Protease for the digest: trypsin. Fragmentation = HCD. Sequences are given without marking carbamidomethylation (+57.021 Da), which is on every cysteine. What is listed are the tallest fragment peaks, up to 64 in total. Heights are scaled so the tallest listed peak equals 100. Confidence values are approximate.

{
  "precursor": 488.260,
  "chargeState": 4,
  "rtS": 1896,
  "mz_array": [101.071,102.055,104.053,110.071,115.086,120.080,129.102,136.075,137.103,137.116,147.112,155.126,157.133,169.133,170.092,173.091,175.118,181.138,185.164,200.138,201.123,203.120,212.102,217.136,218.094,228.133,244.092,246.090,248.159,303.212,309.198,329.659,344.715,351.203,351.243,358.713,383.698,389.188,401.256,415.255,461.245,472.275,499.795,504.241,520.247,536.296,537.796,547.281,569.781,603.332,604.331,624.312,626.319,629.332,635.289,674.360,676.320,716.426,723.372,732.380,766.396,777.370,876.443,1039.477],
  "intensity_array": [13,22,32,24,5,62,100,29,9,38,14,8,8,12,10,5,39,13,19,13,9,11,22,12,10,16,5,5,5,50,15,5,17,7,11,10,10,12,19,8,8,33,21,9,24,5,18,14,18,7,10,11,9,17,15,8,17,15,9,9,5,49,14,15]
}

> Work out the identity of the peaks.
175.118: y1 +R; 303.212: y2 +K; 547.281: y4 +ED; 676.320: y5 +E; 777.370: y6 +T; 389.188: y6++; 876.443: y7 +V; 504.241: y8++ +M; 716.426: b7; 358.713: b7++; 415.255: b8++ +I; 472.275: b9++ +N; 537.796: b10++ +M; 329.659: y5-H2O++; 629.332: b12-NH3++; 228.133: internal-GVA; 102.055: imm E; 104.053: imm M; 120.080: imm F

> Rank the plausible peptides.
* FGRKGVAINMVTEEDKR (99%)

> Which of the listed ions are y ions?
y1, y2, y4, y5, y6, y7 and y8.

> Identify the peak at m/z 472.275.
That's b9++ at m/z 472.275, in other words the first 9 residues (FGRKGVAIN), charge 2+.

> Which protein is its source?
Eukaryotic initiation factor 4A-I (EIF4A1, P60842), residues 366 to 382.

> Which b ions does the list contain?
b7, b8, b9 and b10.